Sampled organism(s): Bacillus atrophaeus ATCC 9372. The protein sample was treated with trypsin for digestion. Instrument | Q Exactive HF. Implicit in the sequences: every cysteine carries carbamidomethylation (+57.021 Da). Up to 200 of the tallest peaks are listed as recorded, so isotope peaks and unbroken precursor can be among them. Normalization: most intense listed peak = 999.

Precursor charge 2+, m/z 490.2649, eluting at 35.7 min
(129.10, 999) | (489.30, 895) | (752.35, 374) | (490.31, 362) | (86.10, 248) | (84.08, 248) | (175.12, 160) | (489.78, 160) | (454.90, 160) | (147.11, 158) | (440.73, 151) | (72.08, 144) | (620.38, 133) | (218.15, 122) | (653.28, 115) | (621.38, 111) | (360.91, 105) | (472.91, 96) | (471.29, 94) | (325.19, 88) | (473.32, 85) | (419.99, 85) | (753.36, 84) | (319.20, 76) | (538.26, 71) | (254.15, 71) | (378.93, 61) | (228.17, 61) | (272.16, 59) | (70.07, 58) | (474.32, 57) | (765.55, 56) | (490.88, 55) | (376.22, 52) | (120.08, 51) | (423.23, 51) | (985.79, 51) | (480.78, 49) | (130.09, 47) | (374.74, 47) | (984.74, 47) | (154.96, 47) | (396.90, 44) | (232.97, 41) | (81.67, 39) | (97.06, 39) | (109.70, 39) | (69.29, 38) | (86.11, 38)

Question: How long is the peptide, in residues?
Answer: 8 residues long.

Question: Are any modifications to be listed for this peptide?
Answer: None.

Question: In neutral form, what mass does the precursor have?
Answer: From (m/z − 1.00728) × 2 we get 978.515 Da.

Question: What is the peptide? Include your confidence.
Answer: VKVDDTFR
Assignment confidence: confident

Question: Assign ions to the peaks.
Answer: y(1)+ = 175.12, y(3)+ = 423.23, y(4)+ = 538.26, y(5)+ = 653.28, y(6)+ = 752.35, y(7)++ = 440.73, b(2)+ = 228.17, imm V = 72.08, imm K-NH3 = 84.08, imm F = 120.08, y(6)+ 13C = 753.36

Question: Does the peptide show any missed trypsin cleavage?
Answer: 1 altogether: after K2.

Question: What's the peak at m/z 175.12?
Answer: The peak at m/z 175.12 is y(1)+: the last residue (R), charge 1+.

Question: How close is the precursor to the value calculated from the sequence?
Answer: The m/z calculates to 490.2640, so the error is +1.8 ppm.

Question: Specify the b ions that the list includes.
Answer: b2.